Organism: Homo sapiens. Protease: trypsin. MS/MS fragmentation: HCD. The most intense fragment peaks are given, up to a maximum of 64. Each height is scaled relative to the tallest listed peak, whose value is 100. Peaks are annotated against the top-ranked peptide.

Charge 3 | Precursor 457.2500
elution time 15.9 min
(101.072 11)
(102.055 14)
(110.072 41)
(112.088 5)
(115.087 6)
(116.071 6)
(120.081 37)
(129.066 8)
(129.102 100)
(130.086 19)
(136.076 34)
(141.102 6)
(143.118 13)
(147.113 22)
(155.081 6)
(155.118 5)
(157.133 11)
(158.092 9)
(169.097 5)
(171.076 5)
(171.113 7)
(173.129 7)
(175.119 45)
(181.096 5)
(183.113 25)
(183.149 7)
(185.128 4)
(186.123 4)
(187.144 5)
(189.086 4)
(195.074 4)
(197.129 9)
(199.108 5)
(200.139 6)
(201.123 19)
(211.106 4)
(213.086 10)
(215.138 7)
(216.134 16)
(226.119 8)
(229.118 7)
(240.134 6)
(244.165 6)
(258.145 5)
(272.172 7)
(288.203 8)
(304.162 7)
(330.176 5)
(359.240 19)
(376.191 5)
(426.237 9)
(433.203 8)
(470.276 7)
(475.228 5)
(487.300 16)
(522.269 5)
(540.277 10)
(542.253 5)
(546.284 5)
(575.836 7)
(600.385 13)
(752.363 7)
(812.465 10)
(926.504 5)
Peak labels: imm Q (101.072), a1+ (102.055), imm R-NH3 (112.088), y1-NH3+ (158.092), y1+ (175.119), a2+ (201.123), b2-H2O+ (211.106), b2+ (229.118), y2+ (288.203), int SKN (330.176), y3+ (359.240), b4-H2O+ (426.237), y4-NH3+ (470.276), y4+ (487.300), b5-H2O+ (540.277), y5+ (600.385), b7-H2O+ (752.363), y7+ (812.465), y8+ (926.504)
Possible peptides:
#1 EVSKNPDLQAIR [90%]
Modified residues: none | Elemental formula: C58H100N18O20 | Explained intensity: 30% | Protein: Prostaglandin E2 receptor EP4 subtype (PTGER4, P35408) | Location: 305-316 | Protein's organism: Homo sapiens